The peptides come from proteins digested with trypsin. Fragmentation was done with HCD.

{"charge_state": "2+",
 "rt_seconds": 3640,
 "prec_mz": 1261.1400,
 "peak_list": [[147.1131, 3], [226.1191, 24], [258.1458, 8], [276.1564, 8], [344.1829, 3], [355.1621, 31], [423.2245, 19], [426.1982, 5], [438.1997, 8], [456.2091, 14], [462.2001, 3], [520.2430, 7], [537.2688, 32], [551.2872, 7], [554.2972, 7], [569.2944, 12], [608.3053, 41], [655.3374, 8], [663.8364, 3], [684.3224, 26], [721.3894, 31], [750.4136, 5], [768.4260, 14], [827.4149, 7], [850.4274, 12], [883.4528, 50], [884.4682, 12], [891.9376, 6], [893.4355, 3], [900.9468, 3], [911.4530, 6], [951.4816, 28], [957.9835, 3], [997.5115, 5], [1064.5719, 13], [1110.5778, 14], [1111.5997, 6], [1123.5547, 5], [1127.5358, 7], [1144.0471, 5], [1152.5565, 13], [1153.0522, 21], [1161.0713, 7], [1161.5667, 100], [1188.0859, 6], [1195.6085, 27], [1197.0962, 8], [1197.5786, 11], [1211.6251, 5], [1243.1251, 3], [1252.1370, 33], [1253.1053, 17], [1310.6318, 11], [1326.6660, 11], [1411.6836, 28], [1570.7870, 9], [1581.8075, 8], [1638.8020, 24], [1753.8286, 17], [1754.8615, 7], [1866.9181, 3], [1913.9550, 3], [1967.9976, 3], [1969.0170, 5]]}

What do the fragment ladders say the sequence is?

The 2+ precursor at m/z 1261.1400 corresponds to a neutral mass of 2520.265 Da.

y series (read from the C-terminus; start 19.018, water plus a proton):
y1 147.1131: +128.0953 = K
y2 276.1564: +129.0433 = E
y3 423.2245: +147.0681 = F
y4 537.2688: +114.0443 = N
y5 608.3053: +71.0365 = A
y6 721.3894: +113.0841 = L/I
y7 850.4274: +129.0380 = E
y8 951.4816: +101.0542 = T
y9 1064.5719: +113.0903 = L/I
y10 1195.6085: +131.0366 = M
y11 1310.6318: +115.0233 = D
y12 1411.6836: +101.0518 = T
y14 1581.8075: +170.1239 = maybe A + V, or G + L/I; order not shown
y 1967.9976: +386.1901 = a stretch of undetermined residues
From: last y ion; to: whole peptide (MH+); difference: 553.28 = a stretch of undetermined residues

Series: b; read from: N-terminus; start: a proton (1.007):
b 554.2972: +553.2899 = a stretch of undetermined residues
b 655.3374: +101.0402 = T
b 768.4260: +113.0886 = L/I
b 883.4528: +115.0268 = possibly D
b 997.5115: +114.0587 = possibly N, or G + G
b 1110.5778: +113.0663 = L/I
b 1211.6251: +101.0473 = T
b 1326.6660: +115.0409 = D
b 1570.7870: +244.1210 = maybe F + P, or L/I + M; order not shown
b 1913.9550: +343.1680 = a stretch of undetermined residues

Given the precursor mass, the b ion at 883.4528 and the y ion at 1581.8075 break bonds that are 57.02 apart: G
Given the precursor mass, the b ion at 997.5115 and the y ion at 1581.8075 break bonds that are 57.04 apart: G

That gives <553.2899>TL<115.0268>GGLTDMLTELANFEK; these steps do not settle the rest. Leu and Ile weigh the same, so both are written L.

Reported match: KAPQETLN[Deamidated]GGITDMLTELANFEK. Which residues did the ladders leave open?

553.2899 Da is KAPQE, whose residues add up to 553.286.
115.0268 Da is N[Deamidated], whose residues add up to 115.027.
The peptide's calculated mass is 2520.242 Da.

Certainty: fairly high, 90%
Fragment ions: {"y1": 147.11, "internal PQ": 226.12, "y2-18": 258.15, "y2": 276.16, "internal ETL": 344.18, "internal PQE": 355.16, "y3": 423.22, "internal APQE": 426.20, "internal PQET": 456.21, "internal ANFE": 462.20, "y4-17": 520.24, "y4": 537.27, "b5": 554.30, "internal PQETL": 569.29, "y5": 608.31, "b6": 655.34, "b13^2": 663.84, "internal PQETLN[Deamidated]": 684.32, "y6": 721.39, "b7-18": 750.41, "b7": 768.43, "b16-18^2": 827.41, "y7": 850.43, "b8": 883.45, "b17-18^2": 891.94, "b17^2": 900.95, "y8": 951.48, "b10": 997.51, "y9": 1064.57, "b11": 1110.58, "b21^2": 1123.55, "y21-18^2": 1152.56, "y21-17^2": 1153.05, "y21^2": 1161.57, "b22^2": 1188.09, "y10": 1195.61, "y22^2": 1197.10, "b12": 1211.63, "parent-18^2": 1252.14, "y11": 1310.63, "b13": 1326.67, "y12": 1411.68, "b15": 1570.79, "y14": 1581.81, "y15": 1638.80, "y16": 1753.83, "y17": 1866.92, "b18": 1913.96, "y18": 1968.00, "y18 13C": 1969.02}